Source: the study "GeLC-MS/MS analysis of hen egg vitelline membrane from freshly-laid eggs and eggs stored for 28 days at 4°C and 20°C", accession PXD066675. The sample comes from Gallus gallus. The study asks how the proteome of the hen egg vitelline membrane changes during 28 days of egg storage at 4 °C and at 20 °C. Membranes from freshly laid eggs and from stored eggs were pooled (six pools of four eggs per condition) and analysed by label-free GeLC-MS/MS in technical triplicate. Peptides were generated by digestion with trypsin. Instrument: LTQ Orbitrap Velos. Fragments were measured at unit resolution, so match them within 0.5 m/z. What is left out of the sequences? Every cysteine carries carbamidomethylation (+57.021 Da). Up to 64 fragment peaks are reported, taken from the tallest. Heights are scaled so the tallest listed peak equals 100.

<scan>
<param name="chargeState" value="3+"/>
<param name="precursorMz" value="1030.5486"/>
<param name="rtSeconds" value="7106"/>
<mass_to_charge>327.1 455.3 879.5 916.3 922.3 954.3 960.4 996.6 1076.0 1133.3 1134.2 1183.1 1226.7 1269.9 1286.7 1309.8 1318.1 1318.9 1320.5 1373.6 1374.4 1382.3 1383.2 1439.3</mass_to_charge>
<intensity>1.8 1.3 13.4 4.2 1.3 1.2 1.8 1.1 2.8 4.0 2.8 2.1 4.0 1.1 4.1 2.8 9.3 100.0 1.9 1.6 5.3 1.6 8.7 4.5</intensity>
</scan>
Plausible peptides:
1. NVLQPSSVDSQTAM[Oxidation]VLVNAIVFKGLWEK | low, 60%
Precursor neutral mass: 3088.624 Da
Peak annotations: 327.1 (b3); 455.3 (b4); 879.5 (y24^3); 1076.0 (y19^2); 1133.3 (y20^2); 1183.1 (y21^2); 1286.7 (y11-H2O); 1318.1 (y24^2)